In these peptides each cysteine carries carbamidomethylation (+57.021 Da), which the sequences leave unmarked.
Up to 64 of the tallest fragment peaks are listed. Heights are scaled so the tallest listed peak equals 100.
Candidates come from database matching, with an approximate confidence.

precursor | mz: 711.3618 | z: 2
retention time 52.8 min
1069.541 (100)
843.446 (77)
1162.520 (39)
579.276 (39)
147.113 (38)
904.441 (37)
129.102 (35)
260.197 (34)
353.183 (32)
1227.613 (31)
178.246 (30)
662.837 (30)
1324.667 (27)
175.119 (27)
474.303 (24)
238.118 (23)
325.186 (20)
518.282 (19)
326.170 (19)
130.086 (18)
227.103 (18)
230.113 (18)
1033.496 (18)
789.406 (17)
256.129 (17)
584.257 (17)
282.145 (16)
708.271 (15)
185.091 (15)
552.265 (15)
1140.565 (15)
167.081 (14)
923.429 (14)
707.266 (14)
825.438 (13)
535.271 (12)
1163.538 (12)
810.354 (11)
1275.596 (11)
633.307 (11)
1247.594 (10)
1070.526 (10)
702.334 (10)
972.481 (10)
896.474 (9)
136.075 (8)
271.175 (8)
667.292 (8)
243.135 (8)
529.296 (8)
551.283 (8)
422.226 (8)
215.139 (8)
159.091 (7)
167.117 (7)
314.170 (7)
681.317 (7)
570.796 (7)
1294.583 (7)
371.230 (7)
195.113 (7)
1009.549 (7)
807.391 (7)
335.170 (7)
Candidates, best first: {"PPSAPEPLDEELK": 0.99}
Modifications: none | Elemental formula: C63H100N14O23 | Calculated mass: 1420.7086 Da | Mass error: +0.3 ppm | Intensity explained: 76% | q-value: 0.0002 | Species: Moorella thermoacetica
Peak identities: y1 (147.113), y2 (260.197), y4 (518.282), y5 (633.307), y7 (843.446), y7(2+) (422.226), y8 (972.481), y9 (1069.541), y9(2+) (535.271), y10 (1140.565), y10(2+) (570.796), y11 (1227.613), y12 (1324.667), y12(2+) (662.837), b2 (195.113), b3 (282.145), b4 (353.183), b6 (579.276), b8 (789.406), b9 (904.441), b10 (1033.496), b11 (1162.520), b12 (1275.596), y1-H2O (129.102), y1-NH3 (130.086), y3-H2O (371.230), y7-H2O (825.438), b4-H2O (335.170), a2 (167.117), a4 (325.186), a6 (551.283), internal-PS-H2O (167.081), internal-PS (185.091), internal-EL-CO (215.139), internal-PE (227.103), internal-PSA-H2O (238.118), internal-EL (243.135), internal-PSA (256.129), internal-PLD (326.170), internal-PEPLD (552.265), internal-PLDEE (584.257)

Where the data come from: The sample comes from Moorella thermoacetica ATCC 39073. Sample details: strain: ATCC 39073. Digestion enzyme: trypsin. Which instrument and fragmentation? Orbitrap Fusion Lumos and HCD.